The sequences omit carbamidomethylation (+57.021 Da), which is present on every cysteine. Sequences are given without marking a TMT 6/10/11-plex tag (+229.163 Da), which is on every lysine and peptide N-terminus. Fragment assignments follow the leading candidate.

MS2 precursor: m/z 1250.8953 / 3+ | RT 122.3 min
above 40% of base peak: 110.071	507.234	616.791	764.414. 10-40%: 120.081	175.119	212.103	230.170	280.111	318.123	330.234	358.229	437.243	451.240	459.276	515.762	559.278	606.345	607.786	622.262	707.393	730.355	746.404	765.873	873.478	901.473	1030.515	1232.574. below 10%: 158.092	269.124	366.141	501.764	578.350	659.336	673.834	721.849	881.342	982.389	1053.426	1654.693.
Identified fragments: 175.119 (y1 +R); 507.234 (y4 +ATC); 622.262 (y5 +D); 881.342 (y8 +GSD); 982.389 (y9 +T); 1053.426 (y10 +A); 358.229 (b1 +Q); 459.276 (b2 +T); 606.345 (b3 +F); 707.393 (b4 +T); 764.414 (b5 +G); 901.473 (b6 +H); 451.240 (b6++); 1030.515 (b7 +E); 515.762 (b7++); 559.278 (b8++ +S); 1232.574 (b9 +D); 616.791 (b9++); 730.355 (b11++ +IN); 765.873 (b12++ +A); 158.092 (y1-NH3); 318.123 (y2-NH3); 746.404 (b5-H2O); 607.786 (b9-H2O++); 330.234 (a1); 578.350 (a3); 873.478 (a6); 212.103 (internal-PN); 269.124 (internal-PNG); 110.071 (imm(H)); 120.081 (imm(F)); 230.170 (whole tag)
Top hit: QTFTGHESDINAICFFPNGNAFATGSDDATCR (99%)
Elemental formula: C157[13C]4H237N44[15N]O55S2 | Calculated mass: 3749.6678 Da | Precursor mass error: -1.0 ppm | Explained intensity: 88% | Bond coverage: 17 of 31 | Protein match: Guanine nucleotide-binding protein G(I)/G(S)/G(T) subunit beta-1 (Gnb1, P62874) | Residues: 220-251 | Residues whose order the peaks leave open: I10-N11, I13-F22, G25-D27, A29-C31

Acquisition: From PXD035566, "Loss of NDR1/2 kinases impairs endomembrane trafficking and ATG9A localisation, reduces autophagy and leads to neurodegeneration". This sample is of Mus musculus origin. Sample conditions: strain: C57BL/6J background; material: hippocampus; time: postnatal day 20; extract: total proteome (phospho-enrichment flow-through), high-pH reversed-phase fraction; tmt mix: 5 control and 5 Ndr1/2 double knockout hippocampi; fraction: high-pH fraction 4. The digesting enzyme was trypsin. Precursors were fragmented using HCD; instrument: Orbitrap Eclipse.